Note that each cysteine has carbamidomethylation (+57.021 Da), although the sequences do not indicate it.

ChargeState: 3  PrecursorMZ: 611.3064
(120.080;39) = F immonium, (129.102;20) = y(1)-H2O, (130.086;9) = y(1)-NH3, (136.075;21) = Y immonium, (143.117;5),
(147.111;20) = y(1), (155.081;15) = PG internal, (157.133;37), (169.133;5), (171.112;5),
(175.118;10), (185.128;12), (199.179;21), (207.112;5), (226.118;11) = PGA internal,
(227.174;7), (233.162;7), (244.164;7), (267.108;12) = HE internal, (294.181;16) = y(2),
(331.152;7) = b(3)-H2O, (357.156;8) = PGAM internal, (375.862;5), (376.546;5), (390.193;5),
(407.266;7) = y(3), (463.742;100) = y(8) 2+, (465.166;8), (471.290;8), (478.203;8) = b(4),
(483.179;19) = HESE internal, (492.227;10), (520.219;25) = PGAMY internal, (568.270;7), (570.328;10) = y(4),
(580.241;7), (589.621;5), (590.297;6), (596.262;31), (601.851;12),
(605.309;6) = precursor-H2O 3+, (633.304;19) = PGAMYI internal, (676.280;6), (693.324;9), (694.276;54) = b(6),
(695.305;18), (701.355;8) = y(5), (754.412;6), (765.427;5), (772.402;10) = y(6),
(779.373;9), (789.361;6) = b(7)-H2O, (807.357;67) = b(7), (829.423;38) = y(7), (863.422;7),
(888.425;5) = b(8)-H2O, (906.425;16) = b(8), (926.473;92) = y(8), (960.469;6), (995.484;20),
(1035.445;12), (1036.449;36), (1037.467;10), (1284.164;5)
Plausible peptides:
#1 NPHESEIVPGAMYIFK [very high, 99%]
From protein: Hypersensitive to pore-forming toxin protein 40 (hpo-40, Q23647) | Residues: 135-150 | Measured neutral mass: 1830.897 Da | Residues the ladder does not order: N1-E4, S5-E6

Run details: The sample material stems from Caenorhabditis elegans. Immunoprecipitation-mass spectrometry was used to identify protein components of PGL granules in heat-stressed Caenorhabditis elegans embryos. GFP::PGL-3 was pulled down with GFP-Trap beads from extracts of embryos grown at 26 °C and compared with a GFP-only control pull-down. Sample conditions: material: embryos; treatment: heat stress (26 °C); extract: GFP-Trap immunoprecipitation. Protease for the digest: trypsin. How were the spectra acquired? On Orbitrap Exploris 480, using HCD.